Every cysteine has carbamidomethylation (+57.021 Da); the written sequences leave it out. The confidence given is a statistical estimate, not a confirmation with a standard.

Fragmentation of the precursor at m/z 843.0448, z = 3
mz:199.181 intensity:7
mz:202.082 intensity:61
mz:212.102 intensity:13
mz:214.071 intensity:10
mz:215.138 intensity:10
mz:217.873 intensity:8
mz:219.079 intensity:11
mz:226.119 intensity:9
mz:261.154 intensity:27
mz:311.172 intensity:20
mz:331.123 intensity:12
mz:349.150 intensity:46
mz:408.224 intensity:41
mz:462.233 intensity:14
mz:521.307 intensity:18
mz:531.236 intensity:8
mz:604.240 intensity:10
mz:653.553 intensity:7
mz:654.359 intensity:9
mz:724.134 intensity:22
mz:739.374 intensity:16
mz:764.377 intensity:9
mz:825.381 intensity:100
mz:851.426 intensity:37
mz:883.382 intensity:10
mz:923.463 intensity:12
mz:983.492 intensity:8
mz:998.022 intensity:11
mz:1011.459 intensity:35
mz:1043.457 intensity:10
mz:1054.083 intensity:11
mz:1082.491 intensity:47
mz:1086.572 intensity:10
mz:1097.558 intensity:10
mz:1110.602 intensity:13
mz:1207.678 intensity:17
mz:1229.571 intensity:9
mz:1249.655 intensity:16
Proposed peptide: SNFIYNSAGEAGSFACSNEIFNK (confidence 90%)
Elemental formula: C110H159N29O38S | Calculated monoisotopic mass: 2526.1122 Da | Precursor error: +0.2 ppm | Share of listed intensity explained: 47% | Bonds covered: 10 of 22 | Protein match: alpha-L-rhamnosidase (BKM63_19755, A0A1J7C3B8) | Neutral mass: 2526.113 Da
Labelled peaks: b2 at 202.08, y2 at 261.15, int SNE at 331.12, b3 at 349.15, y3 at 408.22, b4 at 462.23, y4 at 521.31, y7 at 851.43, y8 at 1011.46, y9 at 1082.49, y10 at 1229.57

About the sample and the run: The sample material stems from Flavobacterium johnsoniae. Experimental condition: strain: CJ1827 (streptomycin-resistant derivative of ATCC 17061); material: cell lysate; medium: Casitone Yeast Extract (CYE); extract: anti-GFP co-immunoprecipitation after DSSO cross-linking. Proteolysis was carried out with trypsin. The instrument used was Q Exactive Plus. The peak lists were processed by MaxQuant, which moves fragments of known charge to their 1+ m/z.